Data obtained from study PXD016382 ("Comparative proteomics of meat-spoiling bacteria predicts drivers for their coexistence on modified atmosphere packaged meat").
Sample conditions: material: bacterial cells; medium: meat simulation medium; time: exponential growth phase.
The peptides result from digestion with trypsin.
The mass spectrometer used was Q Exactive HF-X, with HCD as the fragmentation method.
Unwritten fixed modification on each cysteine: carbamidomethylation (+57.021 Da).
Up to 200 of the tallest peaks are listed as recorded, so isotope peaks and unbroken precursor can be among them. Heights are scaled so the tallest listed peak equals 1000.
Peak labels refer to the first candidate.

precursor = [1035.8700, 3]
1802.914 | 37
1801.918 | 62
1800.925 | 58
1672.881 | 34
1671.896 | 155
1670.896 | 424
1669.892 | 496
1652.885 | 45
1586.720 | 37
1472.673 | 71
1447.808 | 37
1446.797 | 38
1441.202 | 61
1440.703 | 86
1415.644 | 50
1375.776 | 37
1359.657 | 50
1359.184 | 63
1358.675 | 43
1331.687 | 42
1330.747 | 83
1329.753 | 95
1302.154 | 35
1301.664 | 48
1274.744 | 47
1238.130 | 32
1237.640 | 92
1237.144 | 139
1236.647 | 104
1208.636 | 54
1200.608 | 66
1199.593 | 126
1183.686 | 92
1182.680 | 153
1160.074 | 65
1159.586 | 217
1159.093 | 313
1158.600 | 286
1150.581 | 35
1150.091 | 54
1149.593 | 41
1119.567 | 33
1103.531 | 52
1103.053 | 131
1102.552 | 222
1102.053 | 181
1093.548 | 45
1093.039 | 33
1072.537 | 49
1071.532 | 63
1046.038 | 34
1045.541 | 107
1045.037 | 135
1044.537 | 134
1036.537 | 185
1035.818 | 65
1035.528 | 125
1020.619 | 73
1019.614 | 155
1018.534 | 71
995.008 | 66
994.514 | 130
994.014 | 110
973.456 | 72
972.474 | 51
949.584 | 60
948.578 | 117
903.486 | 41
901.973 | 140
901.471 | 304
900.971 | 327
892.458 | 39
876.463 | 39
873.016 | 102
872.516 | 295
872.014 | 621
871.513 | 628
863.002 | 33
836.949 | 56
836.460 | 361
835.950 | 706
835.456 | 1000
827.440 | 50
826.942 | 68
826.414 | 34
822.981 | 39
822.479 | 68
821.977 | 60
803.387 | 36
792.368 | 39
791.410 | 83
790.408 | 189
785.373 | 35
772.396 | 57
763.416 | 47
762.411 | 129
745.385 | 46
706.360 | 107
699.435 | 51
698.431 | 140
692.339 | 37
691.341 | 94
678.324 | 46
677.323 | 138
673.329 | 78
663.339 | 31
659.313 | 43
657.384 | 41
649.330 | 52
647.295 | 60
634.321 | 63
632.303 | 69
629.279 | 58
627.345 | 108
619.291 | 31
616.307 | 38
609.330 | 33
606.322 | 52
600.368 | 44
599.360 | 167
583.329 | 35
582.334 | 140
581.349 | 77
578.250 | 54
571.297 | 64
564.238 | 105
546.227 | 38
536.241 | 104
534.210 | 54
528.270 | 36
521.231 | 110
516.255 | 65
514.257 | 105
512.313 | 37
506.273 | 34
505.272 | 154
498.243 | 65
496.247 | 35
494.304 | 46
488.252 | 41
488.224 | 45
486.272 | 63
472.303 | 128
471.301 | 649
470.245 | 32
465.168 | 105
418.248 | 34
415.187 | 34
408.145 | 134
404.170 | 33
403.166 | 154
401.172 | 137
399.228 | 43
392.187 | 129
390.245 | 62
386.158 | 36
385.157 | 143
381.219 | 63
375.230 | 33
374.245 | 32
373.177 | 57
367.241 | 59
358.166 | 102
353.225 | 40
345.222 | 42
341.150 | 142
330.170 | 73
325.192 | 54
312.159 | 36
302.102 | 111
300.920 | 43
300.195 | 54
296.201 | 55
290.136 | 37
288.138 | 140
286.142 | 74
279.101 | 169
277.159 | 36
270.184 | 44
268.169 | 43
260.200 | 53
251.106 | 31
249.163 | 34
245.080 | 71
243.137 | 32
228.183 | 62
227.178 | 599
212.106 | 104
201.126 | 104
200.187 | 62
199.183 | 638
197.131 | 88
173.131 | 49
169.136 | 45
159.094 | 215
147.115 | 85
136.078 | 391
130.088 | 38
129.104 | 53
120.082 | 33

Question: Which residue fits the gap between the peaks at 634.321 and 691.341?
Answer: Observed 57.020, residue mass 57.021, matched to glycine (G).

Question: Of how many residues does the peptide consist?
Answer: 26 residues long.

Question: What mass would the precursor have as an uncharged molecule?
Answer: 3104.588 Da, found by subtracting 1.00728 from the m/z and multiplying the difference by 3.

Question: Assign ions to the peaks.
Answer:
m/z 147.115: y1
m/z 260.200: y2
m/z 374.245: y3
m/z 471.301: y4
m/z 599.360: y5
m/z 698.431: y6
m/z 418.248: y7++
m/z 948.578: y8
m/z 1019.614: y9
m/z 1182.680: y10
m/z 1329.753: y11
m/z 1669.892: y14
m/z 835.456: y14++
m/z 1800.925: y15
m/z 900.971: y15++
m/z 994.014: y16++
m/z 1044.537: y17++
m/z 1102.053: y18++
m/z 1158.600: y19++
m/z 1236.647: y21++
m/z 1358.675: y23++
m/z 227.178: b2
m/z 390.245: b3
m/z 505.272: b4
m/z 634.321: b5
m/z 691.341: b6
m/z 790.408: b7
m/z 1018.534: b9
m/z 1119.567: b10
m/z 129.104: y1-H2O
m/z 130.088: y1-NH3
m/z 582.334: y5-NH3
m/z 583.329: y10-NH3++
m/z 826.942: y14-NH3++
m/z 892.458: y15-NH3++
m/z 1093.039: y18-H2O++
m/z 1149.593: y19-H2O++
m/z 616.307: b5-H2O
m/z 673.329: b6-H2O
m/z 772.396: b7-H2O
m/z 199.183: a2
m/z 606.322: a5
m/z 762.411: a7
m/z 212.106: int. PN
m/z 245.080: int. DE
m/z 249.163: int. LY-CO
m/z 251.106: int. YD-CO
m/z 270.184: int. GVL
m/z 277.159: int. LY
m/z 279.101: int. YD
m/z 286.142: int. EGV
m/z 288.138: int. TW
m/z 302.102: int. DEG
m/z 312.159: int. LDT-H2O
m/z 325.192: int. VQP
m/z 330.170: int. LDT
m/z 341.150: int. PNE
m/z 385.157: int. DTW-H2O
m/z 392.187: int. LYD
m/z 399.228: int. EGVL
m/z 401.172: int. DEGV
m/z 403.166: int. DTW
m/z 408.145: int. YDE
m/z 415.187: int. WMP
m/z 465.168: int. YDEG
m/z 488.224: int. PNEF
m/z 516.255: int. LDTW
m/z 521.231: int. LYDE
m/z 534.210: int. DTWM
m/z 120.082: imm F
m/z 136.078: imm Y
m/z 159.094: imm W
m/z 200.187: a2 M+1
m/z 228.183: b2 M+1
m/z 386.158: int. DTW-H2O M+1
m/z 404.170: int. DTW M+1
m/z 472.303: y4 M+1
m/z 506.273: b4 M+1
m/z 600.368: y5 M+1
m/z 692.339: b6 M+1
m/z 699.435: y6 M+1
m/z 763.416: a7 M+1
m/z 791.410: b7 M+1
m/z 827.440: y14-NH3++ M+1
m/z 901.471: y15++ M+1
m/z 901.973: y15++ M+2
m/z 949.584: y8 M+1
m/z 994.514: y16++ M+1
m/z 995.008: y16++ M+2
m/z 1020.619: y9 M+1
m/z 1045.037: y17++ M+1
m/z 1045.541: y17++ M+2
m/z 1046.038: y17++ M+3
m/z 1093.548: y18-H2O++ M+1
m/z 1102.552: y18++ M+1
m/z 1103.053: y18++ M+2
m/z 1150.091: y19-H2O++ M+1
m/z 1159.093: y19++ M+1
m/z 1159.586: y19++ M+2
m/z 1183.686: y10 M+1
m/z 1237.144: y21++ M+1
m/z 1237.640: y21++ M+2
m/z 1330.747: y11 M+1
m/z 1359.184: y23++ M+1
m/z 1670.896: y14 M+1
m/z 1671.896: y14 M+2
m/z 1801.918: y15 M+1
m/z 1802.914: y15 M+2

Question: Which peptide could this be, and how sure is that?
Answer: {"LLYDEGVLDTWMPNEFYALHVQPNLK": "99%"}

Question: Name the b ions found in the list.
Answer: b2, b3, b4, b5, b6, b7, b9 and b10.